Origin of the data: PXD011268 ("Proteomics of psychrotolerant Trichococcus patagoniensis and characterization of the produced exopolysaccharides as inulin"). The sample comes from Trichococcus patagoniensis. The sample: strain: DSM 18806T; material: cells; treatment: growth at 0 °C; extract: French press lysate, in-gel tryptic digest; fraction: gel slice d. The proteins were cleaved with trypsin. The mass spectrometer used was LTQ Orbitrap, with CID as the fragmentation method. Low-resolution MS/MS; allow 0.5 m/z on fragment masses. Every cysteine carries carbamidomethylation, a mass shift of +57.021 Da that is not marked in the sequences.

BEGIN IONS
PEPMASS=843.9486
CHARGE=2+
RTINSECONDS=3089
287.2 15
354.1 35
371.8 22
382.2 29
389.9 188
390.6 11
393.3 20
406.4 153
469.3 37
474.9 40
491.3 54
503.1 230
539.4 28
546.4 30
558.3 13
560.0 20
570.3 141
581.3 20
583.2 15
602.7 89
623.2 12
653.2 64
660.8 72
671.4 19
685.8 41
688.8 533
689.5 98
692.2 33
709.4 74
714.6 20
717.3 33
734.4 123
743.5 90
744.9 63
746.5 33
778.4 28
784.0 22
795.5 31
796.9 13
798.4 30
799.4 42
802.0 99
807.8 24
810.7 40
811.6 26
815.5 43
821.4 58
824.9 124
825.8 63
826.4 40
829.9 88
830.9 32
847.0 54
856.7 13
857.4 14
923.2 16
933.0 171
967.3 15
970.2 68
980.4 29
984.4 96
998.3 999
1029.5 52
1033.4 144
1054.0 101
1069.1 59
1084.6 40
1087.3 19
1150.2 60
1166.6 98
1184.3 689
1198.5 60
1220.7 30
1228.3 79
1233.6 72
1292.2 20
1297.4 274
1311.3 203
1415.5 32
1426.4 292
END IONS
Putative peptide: M(ox)IEIWPAIDLIDNK (very strong)
Modified residues: oxidation on M1
Chemical formula: C77H123N17O23S
Calculated monoisotopic mass: 1685.8698 Da
Bond coverage: 6 of 13
From protein: 1-(5-phosphoribosyl)-5-[(5-phosphoribosylamino)methylideneamino] imidazole-4-carboxamide isomerase (hisA, A0A2T5IDA0)
Protein's organism: Trichococcus patagoniensis
Measured neutral mass: 1685.883 Da
Fragment ions:
  998.3 y9
  1184.3 y10
  1426.4 y12 or b12
  1297.4 y11
  503.1 b4
  1311.3 b11
  389.9 b3
  406.4 y7-H2O++
  970.2 b8
  1198.5 b10
  474.9 a4
  717.3 y6
  980.4 y9-H2O
  371.8 b3-H2O